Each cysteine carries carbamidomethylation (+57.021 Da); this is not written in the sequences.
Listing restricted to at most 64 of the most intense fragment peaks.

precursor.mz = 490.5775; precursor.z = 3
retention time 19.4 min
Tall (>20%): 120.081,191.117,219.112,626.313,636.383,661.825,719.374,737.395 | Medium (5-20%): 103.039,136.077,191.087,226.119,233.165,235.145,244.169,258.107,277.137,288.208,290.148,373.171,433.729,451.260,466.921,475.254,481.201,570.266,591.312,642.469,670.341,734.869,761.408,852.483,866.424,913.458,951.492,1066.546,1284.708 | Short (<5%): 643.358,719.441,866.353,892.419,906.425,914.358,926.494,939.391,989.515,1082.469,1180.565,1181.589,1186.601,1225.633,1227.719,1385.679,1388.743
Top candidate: FAANDEWGKIYR (confidence 0.99)
Modifications: none | Elemental formula: C68H96N18O19 | Mass error: +0.5 ppm | Backbone bonds with an ion: 7 of 11 | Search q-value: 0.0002 | Precursor neutral mass: 1468.711 Da | Order taken from the database: E6-W7, G8-K9, I10-R12
Ion assignments:
F immonium 120.081
Y immonium 136.077
a2 191.117
b2 219.112
b3 290.148
y3 451.260
y10^2 626.313
y5 636.383
y11^2 661.825
y7 951.492
y8 1066.546
y9 1180.565

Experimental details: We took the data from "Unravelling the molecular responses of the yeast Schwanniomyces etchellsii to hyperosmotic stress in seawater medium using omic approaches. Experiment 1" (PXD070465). Recorded for this sample: organism: Schwanniomyces etchellsii; strain: CECT 11406; material: yeast cells. Enzyme: trypsin. Instrument for these spectra: TripleTOF 6600+.